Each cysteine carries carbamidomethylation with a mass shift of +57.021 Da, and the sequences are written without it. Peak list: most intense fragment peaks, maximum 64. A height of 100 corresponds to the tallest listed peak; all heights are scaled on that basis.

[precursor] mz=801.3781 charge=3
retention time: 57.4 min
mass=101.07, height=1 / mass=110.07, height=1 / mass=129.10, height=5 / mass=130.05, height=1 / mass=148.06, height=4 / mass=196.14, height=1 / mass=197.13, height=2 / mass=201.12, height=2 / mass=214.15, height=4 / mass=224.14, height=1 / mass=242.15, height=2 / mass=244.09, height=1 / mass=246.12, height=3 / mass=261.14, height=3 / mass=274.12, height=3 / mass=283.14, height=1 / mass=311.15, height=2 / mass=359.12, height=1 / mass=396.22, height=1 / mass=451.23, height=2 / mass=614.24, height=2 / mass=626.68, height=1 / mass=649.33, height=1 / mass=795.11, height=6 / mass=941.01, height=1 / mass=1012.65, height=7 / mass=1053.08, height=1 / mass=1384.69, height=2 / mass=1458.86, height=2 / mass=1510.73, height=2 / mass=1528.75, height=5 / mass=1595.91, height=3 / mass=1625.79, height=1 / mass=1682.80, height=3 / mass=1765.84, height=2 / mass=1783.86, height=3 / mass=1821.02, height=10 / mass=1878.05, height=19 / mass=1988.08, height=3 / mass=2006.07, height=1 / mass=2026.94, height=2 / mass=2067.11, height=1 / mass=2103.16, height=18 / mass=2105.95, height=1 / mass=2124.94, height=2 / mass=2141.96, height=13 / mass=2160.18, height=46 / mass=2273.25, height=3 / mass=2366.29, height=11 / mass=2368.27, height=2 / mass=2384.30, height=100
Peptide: SWKPRSQLQDASSGPGTNEDLE - 0.90
PTMs: none
Molecular formula: C100H156N30O39
Monoisotopic mass: 2401.1146 Da
Precursor error: -0.9 ppm
Explained intensity: 16%
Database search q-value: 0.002
Protein match: Gastrin (Gast, P48757)
Species: Mus musculus
Measured neutral mass: 2401.112 Da
Annotated peaks: b20 2141.96 | b14 1528.75 | y1 148.06 | b2 274.12 | y2 261.14 | b16 1682.80 | a2 246.12 | b17 1783.86 | b20-NH3 2124.94 | b19 2026.94 | b14-H2O 1510.73 | b12 1384.69 | b17-H2O 1765.84 | y1-H2O 130.05 | b11 2+ 649.33 | b15 1625.79 | imm(Q) 101.07

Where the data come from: The sample was obtained from Mus musculus. The experiment did not involve protease digestion of the sample. MS used: Q Exactive.